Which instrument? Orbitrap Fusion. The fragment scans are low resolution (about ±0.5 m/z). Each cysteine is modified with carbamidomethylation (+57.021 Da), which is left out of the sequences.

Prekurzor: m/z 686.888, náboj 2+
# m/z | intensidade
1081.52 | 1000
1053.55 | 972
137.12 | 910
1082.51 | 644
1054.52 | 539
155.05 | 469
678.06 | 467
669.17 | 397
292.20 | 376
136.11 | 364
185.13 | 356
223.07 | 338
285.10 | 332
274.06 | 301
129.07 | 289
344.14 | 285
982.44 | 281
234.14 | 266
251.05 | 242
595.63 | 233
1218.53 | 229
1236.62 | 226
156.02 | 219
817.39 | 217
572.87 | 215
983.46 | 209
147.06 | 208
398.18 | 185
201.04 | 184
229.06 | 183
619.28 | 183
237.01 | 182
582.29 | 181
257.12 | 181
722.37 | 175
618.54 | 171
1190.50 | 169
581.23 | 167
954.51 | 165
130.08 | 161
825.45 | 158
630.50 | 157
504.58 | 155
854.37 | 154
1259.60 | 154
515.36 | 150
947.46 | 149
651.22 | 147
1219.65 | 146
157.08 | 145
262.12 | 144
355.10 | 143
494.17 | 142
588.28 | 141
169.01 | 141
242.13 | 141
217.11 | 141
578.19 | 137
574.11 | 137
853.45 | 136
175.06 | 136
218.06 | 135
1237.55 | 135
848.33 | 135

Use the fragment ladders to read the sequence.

With a charge of 2+, the precursor at m/z 686.888 amounts to 1371.761 Da as a neutral molecule.

From the C-terminus, the y series, with water plus one proton (19.018) as its origin:
y? 155.05: +136.03 = an unresolved gap
y? 292.20: +137.15 = H
y? 651.22: +359.02 = an unresolved gap
y? 817.39: +166.17 = an unresolved gap
y? 1259.60: +442.21 = an unresolved gap
From the last y ion to the intact peptide (MH+): 113.17 = L/I

Stepping through the b ions from the N-terminus, beginning from a proton (1.007):
b2 229.06: +228.05 = a gap that could be D + L/I, or E + V, or M + P, or N + N
b3 344.14: +115.08 = D
b? 722.37: +378.23 = an unresolved gap
b? 982.44: +260.07 = a gap that could be E + M, or F + L/I, or L/I + M(+15.99), or P + Y
b? 1081.52: +99.08 = V
b? 1218.53: +137.01 = H
MH+ less water exceeds the last b ion by 136.23, corresponding to an unresolved gap

From b 229.06, y 1259.60 and the neutral mass: 114.88 = D
From b 344.14, y 817.39 and the neutral mass: 212.25 = a gap that could be D + P, or L/I + V

What the steps support is LDD[212.25][166.17][260.07]VH[136.03]; they leave the rest open. Leu and Ile weigh the same, so both are written L.

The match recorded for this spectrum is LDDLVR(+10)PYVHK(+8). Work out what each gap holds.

Gap 212.25 -> LV (212.152)
Gap 166.17 -> R(+10) (166.109)
Gap 260.07 -> PY (260.116)
Gap 136.03 -> K(+8) (136.109)
Calculated mass 1371.763 Da; observed 1371.761 Da.

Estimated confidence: secure, 99%
What each peak is:
y1: 155.05
y2: 292.20
y5: 651.22
y6: 817.39
y8(2+): 515.36
y9(2+): 572.87
y10: 1259.60
y10(2+): 630.50
b2: 229.06
b3: 344.14
b6: 722.37
b8: 982.44
b9: 1081.52
b10: 1218.53
y1-H2O: 137.12
y2-H2O: 274.06
a2: 201.04
a8: 954.51
precursor-H2O(2+): 678.06
immonium Y: 136.11
b8 iso1: 983.46
b9 iso1: 1082.51
b10 iso1: 1219.65